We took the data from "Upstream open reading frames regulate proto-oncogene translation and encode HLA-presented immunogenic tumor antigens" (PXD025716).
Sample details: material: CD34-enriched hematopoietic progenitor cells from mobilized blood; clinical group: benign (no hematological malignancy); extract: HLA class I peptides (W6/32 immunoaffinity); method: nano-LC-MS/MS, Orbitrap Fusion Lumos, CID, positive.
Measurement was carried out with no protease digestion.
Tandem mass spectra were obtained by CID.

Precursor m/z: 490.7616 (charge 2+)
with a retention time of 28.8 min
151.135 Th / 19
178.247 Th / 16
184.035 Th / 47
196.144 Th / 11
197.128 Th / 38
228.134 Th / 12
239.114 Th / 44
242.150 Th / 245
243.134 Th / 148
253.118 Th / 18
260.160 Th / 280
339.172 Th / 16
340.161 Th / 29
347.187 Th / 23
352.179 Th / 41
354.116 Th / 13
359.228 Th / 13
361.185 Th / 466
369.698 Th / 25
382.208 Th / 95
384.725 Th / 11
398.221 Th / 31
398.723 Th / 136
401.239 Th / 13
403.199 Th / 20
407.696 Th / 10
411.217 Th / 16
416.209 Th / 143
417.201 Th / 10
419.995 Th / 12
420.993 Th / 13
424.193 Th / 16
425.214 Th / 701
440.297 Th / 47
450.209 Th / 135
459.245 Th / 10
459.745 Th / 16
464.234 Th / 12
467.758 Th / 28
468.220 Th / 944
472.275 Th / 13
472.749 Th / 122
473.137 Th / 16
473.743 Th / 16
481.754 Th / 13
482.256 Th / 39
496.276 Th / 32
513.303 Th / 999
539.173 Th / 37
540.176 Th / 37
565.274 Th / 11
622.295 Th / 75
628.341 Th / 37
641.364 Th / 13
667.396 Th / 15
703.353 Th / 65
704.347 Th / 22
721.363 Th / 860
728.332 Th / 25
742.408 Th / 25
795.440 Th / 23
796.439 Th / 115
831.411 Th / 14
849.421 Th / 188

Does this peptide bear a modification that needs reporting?
No reportable modification.

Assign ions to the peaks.
260.160 -> y2, 359.228 -> y3, 513.303 -> y5, 641.364 -> y6, 742.408 -> y7, 239.114 -> b2, 340.161 -> b3, 468.220 -> b4, 565.274 -> b5, 622.295 -> b6, 721.363 -> b7, 361.185 -> b7++, 849.421 -> b8, 425.214 -> b8++, 242.150 -> y2-H2O, 243.134 -> y2-NH3, 496.276 -> y5-NH3, 450.209 -> b4-H2O, 703.353 -> b7-H2O, 352.179 -> b7-H2O++, 831.411 -> b8-H2O, 416.209 -> b8-H2O++, 481.754 -> precursor-H2O++, 228.134 -> internal-VQ, 382.208 -> internal-QPGV

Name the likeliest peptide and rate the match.
THTQPGVQL (99%)

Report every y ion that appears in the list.
y2, y3, y5, y6 and y7.

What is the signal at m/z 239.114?
Peak m/z 239.114 -> b2: the first 2 residues (TH), charge 1+.

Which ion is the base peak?
At m/z 513.303 the ion is y5, which denotes the last 5 residues (PGVQL), charge 1+.